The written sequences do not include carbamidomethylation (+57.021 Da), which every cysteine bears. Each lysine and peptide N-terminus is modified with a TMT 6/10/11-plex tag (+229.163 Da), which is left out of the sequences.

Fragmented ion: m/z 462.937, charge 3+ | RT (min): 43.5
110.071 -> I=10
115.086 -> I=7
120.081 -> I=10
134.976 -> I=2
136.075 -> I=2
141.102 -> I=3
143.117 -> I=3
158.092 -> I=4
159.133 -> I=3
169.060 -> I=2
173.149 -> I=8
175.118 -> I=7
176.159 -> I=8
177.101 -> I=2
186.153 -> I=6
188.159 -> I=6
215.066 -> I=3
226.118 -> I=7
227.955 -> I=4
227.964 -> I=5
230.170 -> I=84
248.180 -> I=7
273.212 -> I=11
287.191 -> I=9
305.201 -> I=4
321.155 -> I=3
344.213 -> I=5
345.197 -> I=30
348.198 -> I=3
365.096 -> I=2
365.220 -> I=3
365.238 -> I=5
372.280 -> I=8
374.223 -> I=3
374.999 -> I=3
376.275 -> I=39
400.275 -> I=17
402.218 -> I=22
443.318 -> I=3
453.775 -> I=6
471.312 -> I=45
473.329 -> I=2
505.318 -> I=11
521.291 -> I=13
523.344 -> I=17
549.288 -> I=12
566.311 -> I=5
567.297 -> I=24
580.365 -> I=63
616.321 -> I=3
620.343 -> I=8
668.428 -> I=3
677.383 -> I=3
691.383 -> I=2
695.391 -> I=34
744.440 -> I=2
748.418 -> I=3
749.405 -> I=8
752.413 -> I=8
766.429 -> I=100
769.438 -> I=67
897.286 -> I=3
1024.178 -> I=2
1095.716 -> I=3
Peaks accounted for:
mz,ion
376.275,y_1
505.318,y_2
620.343,y_3
691.383,y_4
287.191,b_1
400.275,b_2
471.312,b_3
372.280,a_2
443.318,a_3
230.170,intact tag
Interpretation: GIAPQADEK [firm]
Intensity explained: 28%
Bonds covered: 7 of 8
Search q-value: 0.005
Neutral mass: 1385.789 Da

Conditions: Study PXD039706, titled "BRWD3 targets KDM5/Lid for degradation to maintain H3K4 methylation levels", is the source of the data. The sample was sourced from Drosophila melanogaster. Recorded for this sample: material: embryos; time: 18-24 h after egg laying; extract: anti-HA immunoprecipitation; mixed conditions: BRWD3-HA IP and Oregon-R control IP, 3 replicates each. The peptides result from digestion with trypsin. MS instrument: Orbitrap Fusion | fragmentation: HCD.